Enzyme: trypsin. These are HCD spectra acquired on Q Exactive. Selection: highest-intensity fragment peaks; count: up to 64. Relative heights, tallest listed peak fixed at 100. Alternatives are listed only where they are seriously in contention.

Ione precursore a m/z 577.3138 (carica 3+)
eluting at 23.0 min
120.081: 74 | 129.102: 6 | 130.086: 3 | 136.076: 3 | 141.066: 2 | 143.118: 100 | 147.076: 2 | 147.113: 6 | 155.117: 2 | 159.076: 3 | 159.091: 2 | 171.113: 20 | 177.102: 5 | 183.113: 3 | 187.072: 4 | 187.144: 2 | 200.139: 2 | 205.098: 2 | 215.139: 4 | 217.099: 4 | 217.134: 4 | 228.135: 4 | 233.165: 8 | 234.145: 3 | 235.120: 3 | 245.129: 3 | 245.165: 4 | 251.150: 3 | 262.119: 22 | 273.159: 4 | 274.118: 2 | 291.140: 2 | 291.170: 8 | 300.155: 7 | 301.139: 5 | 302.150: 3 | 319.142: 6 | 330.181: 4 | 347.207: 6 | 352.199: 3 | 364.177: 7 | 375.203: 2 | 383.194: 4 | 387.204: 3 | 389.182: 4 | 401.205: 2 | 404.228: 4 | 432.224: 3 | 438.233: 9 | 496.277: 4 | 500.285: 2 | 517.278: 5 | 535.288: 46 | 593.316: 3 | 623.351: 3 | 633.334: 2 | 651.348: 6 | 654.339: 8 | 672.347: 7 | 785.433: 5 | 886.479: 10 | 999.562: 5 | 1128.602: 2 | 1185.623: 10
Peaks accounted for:
m/z 147.11: y1 +K
m/z 234.15: y2 +S
m/z 291.17: y3 +G
m/z 438.23: y4 +F
m/z 535.29: y5 +P
m/z 672.35: y6 +H
m/z 785.43: y7 +L
m/z 886.48: y8 +T
m/z 999.56: y9 +L
m/z 500.29: y9^2+
m/z 1128.60: y10 +E
m/z 1185.62: y11 +G
m/z 593.32: y11^2+
m/z 171.11: b2 +GI
m/z 228.14: b3 +G
m/z 432.22: b5 +GF
m/z 129.10: y1-H2O
m/z 130.09: y1-NH3
m/z 273.16: y3-H2O
m/z 517.28: y5-H2O
m/z 654.34: y6-H2O
m/z 143.12: a2
m/z 200.14: a3
m/z 404.23: a5
m/z 159.08: int. GE-CO
m/z 177.10: int. GF-CO
m/z 187.07: int. GE
m/z 187.14: int. LT-CO
m/z 205.10: int. GF
m/z 215.14: int. LT
m/z 217.13: int. PF-CO
m/z 235.12: int. HP
m/z 245.13: int. PF
m/z 251.15: int. LH
m/z 262.12: int. GGF
m/z 300.16: int. IGE
m/z 302.15: int. PFG
m/z 352.20: int. TLH
m/z 375.20: int. IGGF
m/z 389.18: int. PFGS
m/z 401.21: int. GELT
m/z 120.08: Imm-F
Top candidate: GIGGFIGELTLHPFGSK, 0.99
Molecular formula: C81H124N20O22
Error: -0.2 ppm
Bond coverage: 14 of 16
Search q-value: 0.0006
Neutral mass: 1728.920 Da
Order not fixed by the main ion series: G1-I2, G4-F5